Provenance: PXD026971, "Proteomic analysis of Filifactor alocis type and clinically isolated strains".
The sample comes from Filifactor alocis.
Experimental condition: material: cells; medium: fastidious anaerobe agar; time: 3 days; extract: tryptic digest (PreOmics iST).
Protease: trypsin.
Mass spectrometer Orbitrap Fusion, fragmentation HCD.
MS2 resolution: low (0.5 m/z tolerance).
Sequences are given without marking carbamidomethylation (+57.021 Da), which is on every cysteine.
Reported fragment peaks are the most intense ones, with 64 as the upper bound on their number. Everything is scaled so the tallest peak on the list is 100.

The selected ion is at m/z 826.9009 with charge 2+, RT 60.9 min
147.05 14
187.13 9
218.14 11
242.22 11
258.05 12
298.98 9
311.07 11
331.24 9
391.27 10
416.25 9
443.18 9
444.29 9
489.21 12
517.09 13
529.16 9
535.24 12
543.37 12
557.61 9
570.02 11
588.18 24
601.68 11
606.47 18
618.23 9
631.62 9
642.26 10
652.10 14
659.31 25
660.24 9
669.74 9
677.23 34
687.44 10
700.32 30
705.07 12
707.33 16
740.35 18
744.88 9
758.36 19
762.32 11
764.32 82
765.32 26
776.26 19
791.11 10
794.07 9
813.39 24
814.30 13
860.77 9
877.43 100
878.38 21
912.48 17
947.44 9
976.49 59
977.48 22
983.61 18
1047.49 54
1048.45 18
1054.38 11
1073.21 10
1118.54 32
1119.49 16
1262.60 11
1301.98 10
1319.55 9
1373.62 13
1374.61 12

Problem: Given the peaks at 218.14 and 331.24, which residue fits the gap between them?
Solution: The spacing comes out at 113.10. That corresponds to leucine or isoleucine (L/I), residue mass 113.08.

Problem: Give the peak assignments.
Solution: y1 = 147.05; y2 = 218.14; y3 = 331.24; y5 = 489.21; b6-18 = 517.09; b6 = 535.24; b7-18 = 588.18; y6-18 = 618.23; b8 = 677.23; y7 = 707.33; b9-18 = 758.36; y8 = 764.32; y8 M+1 = 765.32; b9 = 776.26; y9 = 877.43; y9 M+1 = 878.38; y10 = 976.49; y10 M+1 = 977.48; y11 = 1047.49; y11 M+1 = 1048.45; y12 = 1118.54; y12 M+1 = 1119.49; y14 = 1262.60; y15 = 1319.55

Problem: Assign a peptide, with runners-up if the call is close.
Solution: SDMGGSAAVIGAM(+15.99)SAIAK
Probability correct: 0.99